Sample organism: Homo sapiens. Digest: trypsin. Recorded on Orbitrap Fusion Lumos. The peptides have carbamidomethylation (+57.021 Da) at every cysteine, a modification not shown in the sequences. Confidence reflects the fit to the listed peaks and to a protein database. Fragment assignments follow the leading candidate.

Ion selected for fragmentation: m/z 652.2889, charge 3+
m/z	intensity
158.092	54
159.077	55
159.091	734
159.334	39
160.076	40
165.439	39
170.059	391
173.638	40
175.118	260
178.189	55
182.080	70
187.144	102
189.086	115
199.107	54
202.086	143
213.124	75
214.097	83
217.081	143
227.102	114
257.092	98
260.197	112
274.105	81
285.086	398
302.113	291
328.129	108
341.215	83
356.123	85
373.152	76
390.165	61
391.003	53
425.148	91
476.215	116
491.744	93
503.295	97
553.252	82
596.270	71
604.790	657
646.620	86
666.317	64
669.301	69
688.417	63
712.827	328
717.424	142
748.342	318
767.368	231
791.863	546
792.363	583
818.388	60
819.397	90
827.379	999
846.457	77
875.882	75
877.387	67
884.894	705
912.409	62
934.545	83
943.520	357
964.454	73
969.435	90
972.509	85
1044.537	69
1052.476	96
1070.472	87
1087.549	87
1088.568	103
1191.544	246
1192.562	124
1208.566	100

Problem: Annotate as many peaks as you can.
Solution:
158.092 → y_1-NH3
159.077 → internal AS
159.091 → imm(W)
175.118 → y_1
189.086 → internal SE-CO
199.107 → internal EP-CO
217.081 → internal SE
227.102 → internal EP
274.105 → internal DAS
302.113 → b_2
373.152 → b_3
390.165 → internal PEY
491.744 → y_7++
596.270 → y_9-NH3++
604.790 → y_9++
646.620 → precursor-NH3+++
669.301 → y_10++
712.827 → y_11++
748.342 → y_12++
791.863 → y_13++
792.363 → y_13++ isotope
827.379 → y_14++
875.882 → y_15-H2O++
884.894 → y_15++
964.454 → y_7-H2O
1191.544 → y_9-NH3
1208.566 → y_9

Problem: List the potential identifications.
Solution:
- WDASASEPEYMEEVRR (prob. 0.99)

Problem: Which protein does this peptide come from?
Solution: Mitofusin-2 (MFN2, O95140), residues 260 to 275.

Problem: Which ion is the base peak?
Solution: m/z 827.379 is assigned as y_14++, that is, the last 14 residues (ASASEPEYMEEVRR), charge 2+.

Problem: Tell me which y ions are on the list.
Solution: y1, y7, y9, y10, y11, y12, y13, y14 and y15.